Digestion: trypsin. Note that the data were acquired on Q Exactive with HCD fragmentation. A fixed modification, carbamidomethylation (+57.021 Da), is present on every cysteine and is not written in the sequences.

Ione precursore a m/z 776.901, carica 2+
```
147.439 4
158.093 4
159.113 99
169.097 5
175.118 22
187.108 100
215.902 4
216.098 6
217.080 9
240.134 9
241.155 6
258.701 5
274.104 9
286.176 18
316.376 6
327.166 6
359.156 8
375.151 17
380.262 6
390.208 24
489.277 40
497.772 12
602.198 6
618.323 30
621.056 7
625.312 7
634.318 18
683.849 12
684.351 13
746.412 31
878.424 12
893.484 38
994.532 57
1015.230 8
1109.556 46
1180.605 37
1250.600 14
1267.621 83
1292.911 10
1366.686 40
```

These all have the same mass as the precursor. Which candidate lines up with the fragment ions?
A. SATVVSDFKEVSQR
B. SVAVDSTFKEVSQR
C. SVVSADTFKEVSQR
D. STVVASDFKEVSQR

C, i.e. SVVSADTFKEVSQR.

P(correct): 99%
Peak labels:
ion	m/z
y1	175.118
y3	390.208
y4	489.277
y5	618.323
y6	746.412
y7	893.484
y8	994.532
y8²⁺	497.772
y9	1109.556
y10	1180.605
y11	1267.621
y11²⁺	634.318
y12	1366.686
y12²⁺	683.849
b2	187.108
b3	286.176
y1-NH3	158.093
y11-NH3	1250.600
y11-H2O²⁺	625.312
b2-H2O	169.097
a2	159.113
SQ internal	216.098
DT internal	217.080
SAD internal	274.104
SADT internal	375.151
y12²⁺ isotope	684.351